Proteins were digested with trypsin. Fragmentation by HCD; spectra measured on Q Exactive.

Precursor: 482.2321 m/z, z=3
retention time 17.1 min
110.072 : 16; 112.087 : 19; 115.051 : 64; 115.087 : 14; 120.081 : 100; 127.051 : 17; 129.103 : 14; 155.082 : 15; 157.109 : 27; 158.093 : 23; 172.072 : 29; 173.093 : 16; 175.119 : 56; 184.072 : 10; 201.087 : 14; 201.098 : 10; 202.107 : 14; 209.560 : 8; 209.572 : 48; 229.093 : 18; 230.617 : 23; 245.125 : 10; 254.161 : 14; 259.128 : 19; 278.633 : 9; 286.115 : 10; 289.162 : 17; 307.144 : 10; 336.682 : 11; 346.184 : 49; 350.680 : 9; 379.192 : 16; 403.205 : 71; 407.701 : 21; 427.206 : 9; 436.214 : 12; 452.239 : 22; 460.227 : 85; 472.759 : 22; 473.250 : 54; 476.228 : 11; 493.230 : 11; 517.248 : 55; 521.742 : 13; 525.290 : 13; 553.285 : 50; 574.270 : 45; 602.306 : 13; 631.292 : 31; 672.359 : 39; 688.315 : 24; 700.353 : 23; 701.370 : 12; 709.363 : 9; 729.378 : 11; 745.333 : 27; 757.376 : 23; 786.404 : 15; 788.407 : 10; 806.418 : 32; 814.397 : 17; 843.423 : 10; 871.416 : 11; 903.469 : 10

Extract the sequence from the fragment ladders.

The precursor at m/z 482.2321 with charge 3+ has a neutral mass of 1443.674 Da.

We read the y series from the C-terminus, starting from water plus a proton (19.018):
y1 175.119: +156.101 = R
y(n) 289.162: +114.043 = a mass that would fit N, or G + G
y(n) 346.184: +57.022 = G
y(n) 403.205: +57.021 = G
y(n) 460.227: +57.022 = G
y(n) 517.248: +57.021 = G
y(n) 574.270: +57.022 = G
y(n) 631.292: +57.022 = G
y(n) 688.315: +57.023 = G
y(n) 745.333: +57.018 = G
MH+ - last y ion: 699.35 = a gap, not read here

b series (read from the N-terminus; start 1.007, a proton):
b2 254.161: +253.154 = possibly P + R
b(n) 553.285: +299.124 = a gap, not read here
b(n) 700.353: +147.068 = F
b(n) 757.376: +57.023 = G
b(n) 814.397: +57.021 = G
b(n) 871.416: +57.019 = G

Sequence with mass gaps: (253.154 Da)(299.124 Da)FGGGGGGGG(114.043 Da)R.

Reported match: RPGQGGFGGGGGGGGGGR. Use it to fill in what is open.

253.154 = RP (calculated 253.154)
299.124 = GQGG (calculated 299.123)
114.043 = GG (calculated 114.043)
The peptide's calculated mass is 1443.672 Da.

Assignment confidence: 0.99
Identified fragments:
175.119 → y1
289.162 → y3
346.184 → y4
403.205 → y5
202.107 → y5++
460.227 → y6
230.617 → y6++
517.248 → y7
259.128 → y7++
574.270 → y8
631.292 → y9
688.315 → y10
745.333 → y11
254.161 → b2
553.285 → b6
700.353 → b7
350.680 → b7++
757.376 → b8
379.192 → b8++
814.397 → b9
407.701 → b9++
871.416 → b10
436.214 → b10++
493.230 → b12++
521.742 → b13++
157.109 → y1-H2O
158.093 → y1-NH3
427.206 → b10-H2O++
525.290 → a6
672.359 → a7
729.378 → a8
786.404 → a9
843.423 → a10
476.228 → parent-H2O+++
115.051 → int. GG
155.082 → int. PG
172.072 → int. GGG
229.093 → int. GGGG
112.087 → immonium R-NH3
120.081 → immonium F
Likely also present: RPYANVSR, 2+, precursor 481.76. Ions: b5 602.306, b6 701.370, y6 709.363, b7 788.407, y7 806.418